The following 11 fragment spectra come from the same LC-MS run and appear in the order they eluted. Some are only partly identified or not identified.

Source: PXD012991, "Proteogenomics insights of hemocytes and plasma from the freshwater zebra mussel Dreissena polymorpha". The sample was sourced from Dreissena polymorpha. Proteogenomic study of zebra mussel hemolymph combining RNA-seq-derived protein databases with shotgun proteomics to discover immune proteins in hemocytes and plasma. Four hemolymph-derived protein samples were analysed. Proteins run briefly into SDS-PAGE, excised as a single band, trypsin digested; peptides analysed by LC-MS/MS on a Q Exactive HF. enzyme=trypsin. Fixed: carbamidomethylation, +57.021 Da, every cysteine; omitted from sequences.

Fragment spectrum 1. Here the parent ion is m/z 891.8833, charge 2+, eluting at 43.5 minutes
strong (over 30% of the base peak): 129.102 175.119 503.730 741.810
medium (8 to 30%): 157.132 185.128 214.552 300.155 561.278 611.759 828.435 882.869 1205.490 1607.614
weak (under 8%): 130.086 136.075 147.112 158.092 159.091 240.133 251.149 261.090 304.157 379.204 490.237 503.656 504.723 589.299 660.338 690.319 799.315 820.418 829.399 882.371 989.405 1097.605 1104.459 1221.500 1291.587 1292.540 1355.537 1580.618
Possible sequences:
#1 LADMETDCREAWER as its M+1 isotope, 99%
Theoretical neutral mass: 1780.7509 Da
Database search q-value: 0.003
Precursor neutral mass: 1781.752 Da (M+1 peak)
Order taken from the database: L1-A2, M4-E5, T6-D7, C8-R9
Peak assignments: 157.132 a(2), 158.092 y(1)-NH3, 159.091 immonium W, 175.119 y(1), 185.128 b(2), 261.090 internal-ME, 300.155 b(3), 304.157 y(2), 490.237 y(3), 503.730 y(7)^2, 561.278 y(4), 611.759 y(9)^2, 690.319 y(5), 741.810 y(11)^2, 799.315 y(12)^2, 829.399 y(6)-NH3, 882.371 precursor-H2O^2, 882.869 precursor-NH3^2, 1104.459 y(8)-NH3, 1205.490 y(9)-NH3, 1221.500 b(10), 1292.540 b(11), 1580.618 y(12)-NH3

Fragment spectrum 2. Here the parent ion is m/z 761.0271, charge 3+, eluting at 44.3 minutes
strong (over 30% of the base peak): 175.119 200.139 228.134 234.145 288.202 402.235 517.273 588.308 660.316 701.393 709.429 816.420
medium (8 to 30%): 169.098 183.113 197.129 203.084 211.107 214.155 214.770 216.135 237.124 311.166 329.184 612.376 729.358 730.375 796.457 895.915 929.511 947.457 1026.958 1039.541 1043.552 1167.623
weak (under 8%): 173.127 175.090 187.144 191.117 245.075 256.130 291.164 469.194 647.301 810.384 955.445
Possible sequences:
#1 NLTYCCDSVKNESPPLPASK as its M+1 isotope, 90%
Theoretical neutral mass: 2279.0562 Da
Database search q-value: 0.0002
Precursor neutral mass: 2280.059 Da (M+1 peak)
Order taken from the database: N1-L2, Y4-V9, N11-E12, P15-L16, P17-A18, S19-K20
Peak assignments: 169.098 internal-PA, 200.139 a(2), 211.107 b(2)-NH3, 216.135 y(2)-H2O, 228.134 b(2), 234.145 y(2), 256.130 internal-PAS, 311.166 b(3)-H2O, 329.184 b(3), 402.235 y(4), 612.376 y(6), 709.429 y(7), 796.457 y(8), 1026.958 y(18)^2, 1039.541 y(10), 1167.623 y(11)

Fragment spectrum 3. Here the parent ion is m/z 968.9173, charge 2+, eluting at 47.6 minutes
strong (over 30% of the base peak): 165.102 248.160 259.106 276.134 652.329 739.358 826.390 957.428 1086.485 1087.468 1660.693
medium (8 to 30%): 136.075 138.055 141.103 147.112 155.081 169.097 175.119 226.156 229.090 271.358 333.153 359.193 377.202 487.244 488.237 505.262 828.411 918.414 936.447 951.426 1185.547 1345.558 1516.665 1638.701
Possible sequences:
#1 FQGSGNCVEMSSFQETK as its M+1 isotope, 99%
Theoretical neutral mass: 1934.8139 Da
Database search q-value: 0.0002
Precursor neutral mass: 1935.820 Da (M+1 peak)
Order taken from the database: F1-Q2, S4-N6
Peak assignments: 147.112 y(1), 248.160 y(2), 259.106 b(2)-NH3, 276.134 b(2), 333.153 b(3), 359.193 y(3)-H2O, 377.202 y(3), 487.244 y(4)-H2O, 488.237 y(4)-NH3, 505.262 y(4), 652.329 y(5), 739.358 y(6), 826.390 y(7), 957.428 y(8), 1086.485 y(9), 1185.547 y(10), 1345.558 y(11), 1660.693 y(15)

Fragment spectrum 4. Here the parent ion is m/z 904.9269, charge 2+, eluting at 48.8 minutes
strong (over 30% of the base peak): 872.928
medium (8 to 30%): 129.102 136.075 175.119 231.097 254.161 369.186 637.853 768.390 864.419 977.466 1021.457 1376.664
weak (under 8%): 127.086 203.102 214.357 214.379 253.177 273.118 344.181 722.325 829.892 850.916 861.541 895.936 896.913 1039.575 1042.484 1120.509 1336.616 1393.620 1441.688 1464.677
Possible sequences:
#1 TELAGSEVAEEMEKER as its M+1 isotope, 90%
Theoretical neutral mass: 1806.8306 Da
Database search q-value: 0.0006
Precursor neutral mass: 1807.839 Da (M+1 peak)
Order taken from the database: T1-E2, S6-V8, A9-E15
Peak assignments: 175.119 y(1), 203.102 a(2), 231.097 b(2), 344.181 b(3), 1021.457 y(8), 1336.616 y(11), 1393.620 y(12), 1464.677 y(13)

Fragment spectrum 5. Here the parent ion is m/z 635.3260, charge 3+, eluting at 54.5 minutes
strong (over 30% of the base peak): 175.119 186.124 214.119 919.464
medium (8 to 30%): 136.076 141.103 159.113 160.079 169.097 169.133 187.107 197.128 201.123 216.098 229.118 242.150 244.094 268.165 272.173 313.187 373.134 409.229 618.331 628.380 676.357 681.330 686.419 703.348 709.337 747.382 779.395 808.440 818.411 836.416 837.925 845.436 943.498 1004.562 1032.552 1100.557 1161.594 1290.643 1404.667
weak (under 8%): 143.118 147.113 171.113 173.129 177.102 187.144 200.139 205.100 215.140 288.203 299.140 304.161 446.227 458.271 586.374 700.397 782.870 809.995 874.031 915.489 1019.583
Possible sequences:
#1 NVVSVNEELTAEEWKR as its M+1 isotope, 99%
Theoretical neutral mass: 1901.9483 Da
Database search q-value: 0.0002
Precursor neutral mass: 1902.956 Da (M+1 peak)
Order taken from the database: N1-V2, S4-V5, E13-K15
Peak assignments: 159.113 internal-VS-CO, 169.097 internal-VS-H2O, 175.119 y(1), 186.124 a(2), 187.107 internal-VS, 187.144 internal-LT-CO, 197.128 internal-LT-H2O, 214.119 b(2), 215.140 internal-LT, 216.098 internal-NE-CO, 244.094 internal-NE, 313.187 b(3), 373.134 internal-NEE, 618.331 y(4), 747.382 y(5), 818.411 y(6), 836.416 y(14)-H2O^2, 845.436 y(14)^2, 919.464 y(7), 1032.552 y(8), 1161.594 y(9), 1290.643 y(10), 1404.667 y(11)

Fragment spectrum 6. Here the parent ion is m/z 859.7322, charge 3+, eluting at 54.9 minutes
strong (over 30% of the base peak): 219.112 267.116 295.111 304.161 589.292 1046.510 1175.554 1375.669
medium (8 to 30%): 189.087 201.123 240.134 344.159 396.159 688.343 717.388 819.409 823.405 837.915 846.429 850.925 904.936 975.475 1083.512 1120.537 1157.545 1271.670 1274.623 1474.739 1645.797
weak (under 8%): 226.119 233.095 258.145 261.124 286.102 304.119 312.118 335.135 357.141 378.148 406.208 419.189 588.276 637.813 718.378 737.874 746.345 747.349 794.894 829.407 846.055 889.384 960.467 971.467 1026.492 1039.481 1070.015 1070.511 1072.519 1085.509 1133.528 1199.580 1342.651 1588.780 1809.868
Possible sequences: unidentified
Precursor neutral mass: 2576.175 Da

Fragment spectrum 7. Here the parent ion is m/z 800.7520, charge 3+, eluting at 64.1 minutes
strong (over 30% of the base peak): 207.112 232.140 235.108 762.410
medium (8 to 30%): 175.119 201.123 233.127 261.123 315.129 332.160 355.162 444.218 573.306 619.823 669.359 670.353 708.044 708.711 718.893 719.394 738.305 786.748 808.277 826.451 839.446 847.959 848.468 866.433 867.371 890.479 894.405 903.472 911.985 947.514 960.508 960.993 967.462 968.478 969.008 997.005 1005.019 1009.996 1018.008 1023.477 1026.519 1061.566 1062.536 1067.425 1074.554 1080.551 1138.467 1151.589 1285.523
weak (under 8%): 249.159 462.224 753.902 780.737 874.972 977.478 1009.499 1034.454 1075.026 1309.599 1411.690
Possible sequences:
#1 ETAVLASKTSPYALTGALYAEDK as its M+1 isotope, 65%
Precursor neutral mass: 2399.234 Da (M+1 peak)
Peak assignments: 444.218 y(4)-H2O, 462.224 y(4), 866.433 y(8), 960.508 b(19)-H2O^2, 960.993 b(19)-NH3^2, 967.462 y(9), 1005.019 b(20)^2, 1062.536 y(10)-H2O, 1080.551 y(10), 1151.589 y(11), 1411.690 y(13)

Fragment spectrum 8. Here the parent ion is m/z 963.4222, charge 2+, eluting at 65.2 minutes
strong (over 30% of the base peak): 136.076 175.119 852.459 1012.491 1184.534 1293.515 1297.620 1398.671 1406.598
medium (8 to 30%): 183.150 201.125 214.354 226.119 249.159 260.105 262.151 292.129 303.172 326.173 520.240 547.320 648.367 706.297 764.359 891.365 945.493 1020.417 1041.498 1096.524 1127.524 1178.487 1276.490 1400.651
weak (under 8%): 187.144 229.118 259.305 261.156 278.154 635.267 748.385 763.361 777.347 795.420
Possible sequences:
#1 DLSGFIDGTENAAD[Methyl]EDSR, 60%
#2 DLSGFIDGTENAADED[Methyl]SR, 15%
#3 DLSGFIDGTENAADE[Methyl]DSR, 10%
These differ only in where the modification sits.
Precursor neutral mass: 1924.830 Da
Peak assignments, assuming the first: 175.119 y(1), 201.125 a(2), 229.118 b(2), 262.151 y(2), 292.129 internal-SGF, 520.240 b(5), 635.267 y(5), 706.297 y(6), 1020.417 y(9), 1178.487 y(11), 1276.490 y(12)-NH3, 1293.515 y(12), 1406.598 y(13)

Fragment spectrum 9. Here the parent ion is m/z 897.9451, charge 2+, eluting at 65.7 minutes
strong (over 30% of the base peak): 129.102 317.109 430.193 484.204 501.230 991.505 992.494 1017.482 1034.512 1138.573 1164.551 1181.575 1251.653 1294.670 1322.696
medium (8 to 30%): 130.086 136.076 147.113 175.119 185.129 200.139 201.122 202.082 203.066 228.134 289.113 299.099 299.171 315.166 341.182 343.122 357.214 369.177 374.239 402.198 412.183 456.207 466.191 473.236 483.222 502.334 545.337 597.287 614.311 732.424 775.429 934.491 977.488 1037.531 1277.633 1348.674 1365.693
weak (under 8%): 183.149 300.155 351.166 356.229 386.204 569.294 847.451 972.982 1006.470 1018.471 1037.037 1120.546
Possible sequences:
#1 DSNLALFGSDTEK[Carbamyl]QVK, 45%
Precursor neutral mass: 1793.876 Da
Peak assignments: 129.102 y(1)-H2O, 130.086 y(1)-NH3, 147.113 y(1), 185.129 internal-LA, 200.139 internal-NL-CO, 202.082 internal-SN, 203.066 b(2), 228.134 internal-NL, 289.113 a(3), 299.099 b(3)-H2O, 299.171 internal-NLA, 315.166 internal-SNL, 317.109 b(3), 356.229 y(3)-H2O, 357.214 y(3)-NH3, 374.239 y(3), 386.204 internal-SNLA, 402.198 a(4), 412.183 b(4)-H2O, 430.193 b(4), 473.236 a(5), 483.222 b(5)-H2O, 484.204 b(5)-NH3, 501.230 b(5), 545.337 y(4), 597.287 b(6)-NH3, 614.311 b(6), 775.429 y(6), 977.488 y(8), 1017.482 y(9)-NH3, 1034.512 y(9), 1164.551 y(10)-NH3, 1181.575 y(10), 1277.633 y(11)-NH3, 1294.670 y(11), 1348.674 y(12)-NH3, 1365.693 y(12)

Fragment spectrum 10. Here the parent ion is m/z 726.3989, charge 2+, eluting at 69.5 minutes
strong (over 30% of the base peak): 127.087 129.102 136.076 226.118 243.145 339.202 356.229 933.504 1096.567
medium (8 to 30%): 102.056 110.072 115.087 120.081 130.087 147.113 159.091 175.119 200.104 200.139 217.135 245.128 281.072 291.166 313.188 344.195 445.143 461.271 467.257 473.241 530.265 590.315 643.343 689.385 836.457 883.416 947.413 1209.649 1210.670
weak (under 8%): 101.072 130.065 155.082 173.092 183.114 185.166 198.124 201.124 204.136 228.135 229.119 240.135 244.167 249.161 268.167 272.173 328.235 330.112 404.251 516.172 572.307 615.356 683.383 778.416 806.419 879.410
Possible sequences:
#1 AK[Carbamyl]IYPFVEGISGK, 85%
Theoretical neutral mass: 1450.7820 Da
Precursor neutral mass: 1450.783 Da
Order taken from the database: A1-K2
Peak assignments: 102.056 immonium E, 120.081 immonium F, 129.102 y(1)-H2O, 130.087 y(1)-NH3, 136.076 immonium Y, 147.113 y(1), 183.114 internal-IS-H2O, 201.124 internal-IS, 204.136 y(2), 217.135 internal-PF-CO, 226.118 b(2)-NH3, 229.119 internal-VE, 243.145 b(2), 245.128 internal-PF, 291.166 y(3), 328.235 a(3), 339.202 b(3)-NH3, 344.195 internal-PFV, 356.229 b(3), 404.251 y(4), 461.271 y(5), 467.257 y(9)^2, 473.241 internal-PFVE, 530.265 internal-PFVEG, 572.307 y(6)-H2O, 590.315 y(6), 643.343 internal-PFVEGI, 689.385 y(7), 836.457 y(8), 933.504 y(9), 1096.567 y(10), 1209.649 y(11)

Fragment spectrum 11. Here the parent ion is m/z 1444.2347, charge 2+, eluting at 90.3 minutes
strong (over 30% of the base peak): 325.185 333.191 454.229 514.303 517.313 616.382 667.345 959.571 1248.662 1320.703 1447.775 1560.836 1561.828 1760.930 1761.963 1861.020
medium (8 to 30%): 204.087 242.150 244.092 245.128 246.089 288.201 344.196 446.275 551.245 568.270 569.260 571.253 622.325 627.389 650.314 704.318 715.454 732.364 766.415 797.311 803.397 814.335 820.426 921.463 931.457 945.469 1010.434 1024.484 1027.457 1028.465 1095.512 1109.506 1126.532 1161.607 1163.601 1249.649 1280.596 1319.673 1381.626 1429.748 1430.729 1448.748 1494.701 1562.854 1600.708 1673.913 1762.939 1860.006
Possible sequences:
#1 NMDPLNENVVSLLQASSDPFVVAIWK as its M+1 isotope, 75%
Precursor neutral mass: 2886.455 Da (M+1 peak)
Peak assignments: 242.150 internal-LQ, 244.092 internal-NE, 245.128 internal-PF, 246.089 b(2), 325.185 internal-PLN, 333.191 y(2), 344.196 internal-PFV, 446.275 y(3), 454.229 internal-PLNE, 514.303 internal-PFVVA, 517.313 y(4), 568.270 internal-PLNEN, 571.253 b(5), 616.382 y(5), 627.389 internal-PFVVAI, 715.454 y(6), 797.311 b(7)-NH3, 814.335 b(7), 959.571 y(8), 1010.434 b(9)-NH3, 1027.457 b(9), 1028.465 b(9) 13C, 1109.506 b(10)-NH3, 1126.532 b(10), 1161.607 y(10), 1248.662 y(11), 1429.748 y(13)-H2O, 1430.729 y(13)-NH3, 1447.775 y(13), 1560.836 y(14), 1561.828 y(14) 13C, 1673.913 y(15), 1760.930 y(16), 1860.006 y(17), 1861.020 y(17) 13C